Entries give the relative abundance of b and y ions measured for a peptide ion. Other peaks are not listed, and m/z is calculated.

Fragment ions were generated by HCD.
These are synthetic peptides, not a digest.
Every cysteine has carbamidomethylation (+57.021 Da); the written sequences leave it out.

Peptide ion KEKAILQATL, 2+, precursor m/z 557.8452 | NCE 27
132.102 20 y1
233.150 100 y2
258.145 6 b2
304.187 15 y3
342.226 3 b6++
386.240 11 b3
406.255 10 b7++
429.276 1 y8++
432.245 12 y4
441.774 28 b8++
457.277 15 b4
492.298 52 b9++
545.329 15 y5
570.361 40 b5
658.413 2 y6
683.445 38 b6
729.451 1 y7
811.504 51 b7
857.545 8 y8
882.541 75 b8
983.588 14 b9
986.588 10 y9

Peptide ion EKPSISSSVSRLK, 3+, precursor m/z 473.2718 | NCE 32
147.113 13 y1
252.169 3 y4++
258.145 4 b2
260.197 3 y2
301.703 3 y5++
345.219 12 y6++
388.735 3 y7++
432.251 8 y8++
442.230 2 b4
488.793 8 y9++
503.330 32 y4
532.309 11 y10++
580.835 100 y11++
602.398 19 y5
642.346 3 b6
689.430 26 y6
776.462 28 y7
863.495 33 y8
976.579 14 y9
1063.611 14 y10

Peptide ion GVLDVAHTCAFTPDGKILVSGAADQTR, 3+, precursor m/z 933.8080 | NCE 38
157.097 20 b2
175.119 49 y1
270.181 11 b3
276.167 8 y2
385.208 26 b4
404.225 88 y3
519.252 10 y4
590.289 10 y5
661.326 11 y6
685.332 6 b13++
692.373 14 b7
718.348 35 y7
793.420 17 b8
805.380 100 y8
904.448 77 y9
953.451 11 b9
1017.532 77 y10
1024.488 14 b10
1130.616 38 y11
1171.556 19 b11
1272.604 10 b12
1315.733 12 y13
1527.812 12 y15

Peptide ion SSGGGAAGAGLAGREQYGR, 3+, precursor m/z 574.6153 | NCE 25
175.071 24 b2
175.119 1 y1
232.093 1 b3
289.114 4 b4
346.136 2 b5
417.173 4 b6
433.217 2 y7++
468.736 2 y8++
488.210 3 b7
523.262 1 y4
525.278 3 y9++
553.789 13 y10++
589.307 10 y11++
617.818 54 y12++
653.337 65 y13++
688.855 19 y14++
717.366 27 y15++
745.877 30 y16++
774.387 100 y17++
817.903 5 y18++

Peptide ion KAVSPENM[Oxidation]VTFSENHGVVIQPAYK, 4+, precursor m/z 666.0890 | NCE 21
147.113 1 y1
299.208 5 b3
363.693 5 b7++
386.240 7 b4
437.210 46 b8++
486.745 14 b9++
530.275 3 y14+++
537.268 14 b10++
563.958 6 y15+++
596.981 1 y16+++
606.325 2 y5
610.803 2 b11++
612.335 7 b6
613.338 6 y11++
615.293 1 b17+++
645.993 3 y17+++
648.316 5 b18+++
654.319 2 b12++
677.859 4 y12++
684.007 5 y18+++
719.409 3 y6
721.375 22 y13++
726.378 10 b7
759.372 7 y20+++
788.383 6 y21+++
794.910 46 y14++
818.477 3 y7
821.406 1 y22+++
845.433 100 y15++
873.413 18 b8
894.968 29 y16++
922.436 2 b17++
968.485 1 y17++
971.970 1 b18++
972.482 8 b9
1073.530 1 b10

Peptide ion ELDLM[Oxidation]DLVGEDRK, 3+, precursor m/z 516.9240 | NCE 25
147.113 3 y1
152.111 2 y2++
243.134 5 b2
274.145 1 y4++
302.656 14 y5++
303.214 4 y2
352.190 6 y6++
358.161 1 b3
408.732 4 y7++
418.241 3 y3
466.246 29 y8++
471.245 1 b4
539.763 77 y9++
547.283 2 y4
596.306 38 y10++
604.305 20 y5
653.819 100 y11++
703.373 9 y6
710.361 3 y12++
733.307 3 b6
816.457 2 y7
846.391 1 b7
931.484 2 y8
1078.520 1 y9

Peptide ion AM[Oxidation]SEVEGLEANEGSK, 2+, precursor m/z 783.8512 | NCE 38
147.113 45 y1
219.080 94 b2
234.145 24 y2
291.166 62 y3
306.112 48 b3
420.209 56 y4
435.154 29 b4
534.252 75 y5
605.289 100 y6
734.332 56 y7
847.416 27 y8
904.437 84 y9
1033.480 55 y10
1132.548 25 y11
1348.623 24 y13

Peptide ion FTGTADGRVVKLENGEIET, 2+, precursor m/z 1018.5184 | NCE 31
249.123 17 b2
593.257 18 b6
722.394 32 y13++
806.379 21 b8
815.426 11 y15++
837.926 82 b16++
894.460 71 y17++
894.468 71 b17++
905.448 18 b9
944.984 19 y18++
958.989 81 b18++
1004.516 100 b10
1032.521 27 y9
1132.611 45 b11
1245.695 47 b12
1374.738 29 b13
1443.780 13 y13

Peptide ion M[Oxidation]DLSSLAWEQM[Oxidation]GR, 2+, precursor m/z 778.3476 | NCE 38
175.119 23 y1
232.140 16 y2
263.070 100 b2
376.154 62 b3
379.176 4 y3
463.186 4 b4
507.234 9 y4
550.218 4 b5
636.277 14 y5
822.356 14 y6
893.393 16 y7
1093.510 4 y9
1180.542 9 y10

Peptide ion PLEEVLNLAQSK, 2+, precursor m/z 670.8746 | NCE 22
147.113 6 y1
211.144 57 b2
234.145 29 y2
340.187 32 b3
362.203 29 y3
433.241 32 y4
469.229 38 b4
546.325 15 y5
565.806 7 y10++
568.298 50 b5
622.348 8 y11++
660.367 54 y6
681.382 32 b6
773.452 73 y7
795.425 12 b7
872.520 37 y8
908.509 18 b8
979.546 16 b9
1001.563 45 y9
1107.604 17 b10
1130.605 100 y10
1194.636 5 b11
1243.689 18 y11

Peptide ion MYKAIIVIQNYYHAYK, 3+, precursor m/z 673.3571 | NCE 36
147.113 45 y1
295.111 10 b2
310.176 33 y2
381.213 44 y3
423.206 20 b3
494.243 62 b4
518.272 86 y4
600.296 6 y9++
607.327 81 b5
681.336 62 y5
720.411 100 b6
819.480 82 b7
844.399 48 y6
932.564 10 b8
958.442 77 y7
1086.500 39 y8
1199.584 40 y9
1298.653 19 y10

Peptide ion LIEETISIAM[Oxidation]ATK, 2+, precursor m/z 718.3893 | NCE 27
147.113 12 y1
227.175 59 b2
248.160 5 y2
319.198 6 y3
356.218 21 b3
466.233 14 y4
485.261 11 b4
537.270 33 y5
586.308 12 b5
650.354 23 y6
661.847 3 y12++
737.386 100 y7
850.470 43 y8
951.518 52 y9
1080.561 40 y10
1209.603 98 y11

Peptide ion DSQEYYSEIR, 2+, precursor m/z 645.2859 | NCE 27
175.119 11 y1
203.066 13 b2
288.203 18 y2
331.125 13 b3
334.174 1 y5++
415.706 4 y6++
417.246 11 y3
460.167 33 b4
504.278 53 y4
544.256 9 y8++
587.772 2 y9++
623.231 8 b5
667.341 90 y5
786.294 4 b6
830.404 100 y6
959.447 76 y7
1087.505 9 y8

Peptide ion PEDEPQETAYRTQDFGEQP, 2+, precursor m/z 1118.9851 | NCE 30
116.071 15 y1
227.103 100 b2
244.129 9 y2
342.130 91 b3
471.172 91 b4
568.225 8 b5
696.284 10 b6
771.347 5 y13++
825.326 9 b7
830.858 18 b14++
835.376 4 y14++
926.374 4 b8
997.411 25 b9
997.424 25 b17++
1005.937 6 y17++
1061.453 16 b18++
1077.496 11 y9
1240.559 14 y10
1311.596 13 y11
1316.575 9 b11
1412.644 20 y12
1541.687 13 y13
1660.708 17 b14
1669.745 9 y14
1766.798 30 y15
1993.841 7 b17